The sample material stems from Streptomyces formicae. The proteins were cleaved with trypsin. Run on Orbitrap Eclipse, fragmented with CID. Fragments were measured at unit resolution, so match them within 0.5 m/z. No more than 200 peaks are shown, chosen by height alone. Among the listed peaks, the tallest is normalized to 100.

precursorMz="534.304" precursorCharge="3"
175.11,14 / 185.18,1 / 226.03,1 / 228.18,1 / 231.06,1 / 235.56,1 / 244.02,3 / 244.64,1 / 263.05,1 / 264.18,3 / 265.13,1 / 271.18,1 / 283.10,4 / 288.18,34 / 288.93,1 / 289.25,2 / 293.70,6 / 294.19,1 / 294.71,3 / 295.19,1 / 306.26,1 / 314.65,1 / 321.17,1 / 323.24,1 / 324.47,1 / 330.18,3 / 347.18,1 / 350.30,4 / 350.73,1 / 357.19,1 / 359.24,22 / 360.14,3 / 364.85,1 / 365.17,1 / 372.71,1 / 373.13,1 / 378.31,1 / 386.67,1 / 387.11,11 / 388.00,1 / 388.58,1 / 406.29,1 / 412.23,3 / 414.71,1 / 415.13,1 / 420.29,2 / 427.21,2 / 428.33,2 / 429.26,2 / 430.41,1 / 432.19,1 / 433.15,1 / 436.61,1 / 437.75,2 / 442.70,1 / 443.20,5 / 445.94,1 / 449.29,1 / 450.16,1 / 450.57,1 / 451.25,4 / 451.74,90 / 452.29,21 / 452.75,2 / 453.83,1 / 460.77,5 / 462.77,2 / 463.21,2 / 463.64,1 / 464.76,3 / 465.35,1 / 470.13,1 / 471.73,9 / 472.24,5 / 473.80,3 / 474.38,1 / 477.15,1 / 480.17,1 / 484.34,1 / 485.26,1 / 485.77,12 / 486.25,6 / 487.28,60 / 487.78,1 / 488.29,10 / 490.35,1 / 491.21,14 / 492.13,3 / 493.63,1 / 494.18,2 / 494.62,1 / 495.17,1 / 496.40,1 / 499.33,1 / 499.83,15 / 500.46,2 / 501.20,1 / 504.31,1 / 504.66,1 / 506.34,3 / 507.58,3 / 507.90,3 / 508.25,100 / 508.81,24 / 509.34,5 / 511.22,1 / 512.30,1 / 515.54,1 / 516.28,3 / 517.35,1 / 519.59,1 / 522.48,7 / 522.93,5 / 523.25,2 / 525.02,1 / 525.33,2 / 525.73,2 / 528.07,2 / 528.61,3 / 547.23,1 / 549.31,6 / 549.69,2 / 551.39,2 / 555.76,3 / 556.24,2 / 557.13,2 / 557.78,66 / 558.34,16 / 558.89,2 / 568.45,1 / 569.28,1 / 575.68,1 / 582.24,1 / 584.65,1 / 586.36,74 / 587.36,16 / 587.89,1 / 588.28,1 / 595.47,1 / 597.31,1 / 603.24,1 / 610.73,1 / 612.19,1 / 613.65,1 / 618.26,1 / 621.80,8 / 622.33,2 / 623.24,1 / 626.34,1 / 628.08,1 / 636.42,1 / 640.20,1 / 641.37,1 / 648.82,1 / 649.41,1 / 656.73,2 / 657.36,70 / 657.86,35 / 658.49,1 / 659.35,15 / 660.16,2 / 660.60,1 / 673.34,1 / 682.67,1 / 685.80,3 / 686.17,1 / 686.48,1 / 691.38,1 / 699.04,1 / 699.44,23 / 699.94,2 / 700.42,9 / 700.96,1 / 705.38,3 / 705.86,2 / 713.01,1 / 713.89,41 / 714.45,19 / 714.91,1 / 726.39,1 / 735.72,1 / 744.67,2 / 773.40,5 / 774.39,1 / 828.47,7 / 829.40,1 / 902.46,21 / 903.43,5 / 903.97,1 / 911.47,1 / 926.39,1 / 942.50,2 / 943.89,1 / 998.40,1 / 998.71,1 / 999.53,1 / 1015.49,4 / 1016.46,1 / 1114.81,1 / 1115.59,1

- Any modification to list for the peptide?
  Yes. The peptide carries the following: a TMTpro tag on the N-terminus.

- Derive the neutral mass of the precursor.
  1599.890 Da, i.e. (m/z − 1.00728) × 3.

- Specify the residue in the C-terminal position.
  Arginine (R)

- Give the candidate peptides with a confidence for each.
  (+304.21)-DAPANELVQAIR
Est. probability: 99%

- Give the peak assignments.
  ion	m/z
y(1)	175.11
y(2)	288.18
y(5)^2+	293.70
y(6)^2+	350.30
y(3)	359.24
y(3) isotope	360.14
b(5)^2+	387.11
b(6)^2+	451.74
y(8)^2+	471.73
y(4)	487.28
b(2)	491.21
b(2) isotope	492.13
b(7)^2+	508.25
y(10)^2+	555.76
b(8)^2+	557.78
y(5)	586.36
y(5) isotope	587.36
b(9)^2+	621.80
b(10)^2+	657.36
b(4)	659.35
b(4) isotope	660.16
y(6)	699.44
b(11)^2+	713.89
b(5)	773.40
b(5) isotope	774.39
y(7)	828.47
y(7) isotope	829.40
b(6)	902.46
b(6) isotope	903.43
y(8)	942.50
b(7)	1015.49
b(7) isotope	1016.46